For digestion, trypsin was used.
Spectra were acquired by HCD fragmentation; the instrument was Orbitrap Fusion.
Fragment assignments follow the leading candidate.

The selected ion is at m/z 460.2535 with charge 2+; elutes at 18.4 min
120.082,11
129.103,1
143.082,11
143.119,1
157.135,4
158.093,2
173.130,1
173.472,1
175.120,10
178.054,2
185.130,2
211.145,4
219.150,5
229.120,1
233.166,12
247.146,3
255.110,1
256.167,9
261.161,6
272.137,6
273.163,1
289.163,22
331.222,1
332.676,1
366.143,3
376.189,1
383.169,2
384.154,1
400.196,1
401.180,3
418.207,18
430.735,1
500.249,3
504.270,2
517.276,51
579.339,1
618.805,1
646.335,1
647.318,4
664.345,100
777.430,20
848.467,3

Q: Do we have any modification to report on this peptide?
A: No.

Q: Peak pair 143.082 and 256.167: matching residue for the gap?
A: The observed gap, 113.085, agrees with the residue mass of leucine or isoleucine (L/I), 113.084.

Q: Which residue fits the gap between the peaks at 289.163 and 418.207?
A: That is a gap of 129.044, so it matches glutamate (E) (residue mass 129.043).

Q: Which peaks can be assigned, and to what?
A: 120.082 imm(F), 143.082 b2, 157.135 internal AI-28, 158.093 y1-17, 175.120 y1, 185.130 internal AI, 219.150 internal FV-28, 229.120 internal VE, 233.166 internal IF-28, 247.146 internal FV, 256.167 b3, 261.161 internal IF, 272.137 y2-17, 289.163 y2, 332.676 y5^2+, 376.189 internal FVE, 400.196 y3-18, 401.180 y3-17, 418.207 y3, 500.249 y4-17, 517.276 y4, 646.335 y5-18, 647.318 y5-17, 664.345 y5, 777.430 y6, 848.467 y7

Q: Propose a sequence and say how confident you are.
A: AAIFVENR - high

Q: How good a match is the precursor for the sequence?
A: Computed m/z 460.2534, giving +0.1 ppm error.

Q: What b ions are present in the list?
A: b2 and b3.

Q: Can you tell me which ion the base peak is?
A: The annotation at m/z 664.345 is y5, which stands for the last 5 residues (FVENR), charge 1+.